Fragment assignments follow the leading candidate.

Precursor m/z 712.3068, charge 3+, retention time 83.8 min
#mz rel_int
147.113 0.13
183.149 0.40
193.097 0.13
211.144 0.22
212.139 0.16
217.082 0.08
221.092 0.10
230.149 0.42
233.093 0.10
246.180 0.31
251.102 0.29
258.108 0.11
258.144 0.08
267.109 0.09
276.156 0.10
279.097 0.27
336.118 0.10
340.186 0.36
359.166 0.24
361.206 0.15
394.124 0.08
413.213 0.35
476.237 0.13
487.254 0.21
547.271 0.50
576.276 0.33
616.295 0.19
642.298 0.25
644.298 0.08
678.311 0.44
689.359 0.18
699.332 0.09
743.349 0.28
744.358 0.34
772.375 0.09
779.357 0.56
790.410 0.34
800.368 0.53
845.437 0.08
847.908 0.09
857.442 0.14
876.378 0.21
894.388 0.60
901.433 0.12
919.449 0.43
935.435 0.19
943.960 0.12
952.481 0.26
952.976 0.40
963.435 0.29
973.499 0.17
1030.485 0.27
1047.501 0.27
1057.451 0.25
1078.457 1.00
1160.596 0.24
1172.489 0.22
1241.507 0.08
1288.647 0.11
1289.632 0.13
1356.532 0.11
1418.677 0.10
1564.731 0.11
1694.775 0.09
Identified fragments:
147.113	y1
246.180	y2
361.206	y3
476.237	y4
547.271	y5
678.311	y6
779.357	y7
894.388	y8
1057.451	y9
1172.489	y10
359.166	b3
642.298	b5
743.349	b6
800.368	b7
963.435	b8
1078.457	b9
1241.507	b10
1356.532	b11
876.378	y8-H2O
772.375	a7
935.435	a8
193.097	GY-CO internal
217.082	DT internal
221.092	GY internal
233.093	TM internal
251.102	YD-CO internal
279.097	YD internal
336.118	GYD internal
394.124	DYD internal
Leading candidate: SDRPWTGYDYDTMADDVK
Confidence in the match: 0.99
Modifications: none; Monoisotopic mass: 2133.8949 Da; Mass error: +1.7 ppm; Share of listed intensity explained: 52%; From protein: Hydrolase (BATR1942_03085, A0ABN3Z6U3); Location: 62-79; Taxon: Bacillus atrophaeus; Order not shown by the fragments: S1-R3, P4-W5
Another precursor seems to contribute: TKPIEFEQLQETLYHEK (3+, m/z 711.70): b2 230.149, y2 276.156, y3 413.213, y4 576.276, y5 689.359, y6 790.410, b7 845.437, y7 919.449, b8 973.499, y9 1160.596, y10 1288.647

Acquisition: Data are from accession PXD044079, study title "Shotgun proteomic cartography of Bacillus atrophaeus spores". The sample was prepared from Bacillus atrophaeus ATCC 9372. Conditions of this sample: strain: ATCC 9372; material: spores; extract: SDS-PAGE single band, trypsin digest. Protease used: trypsin. The mass spectrometer used for acquisition was Q Exactive HF.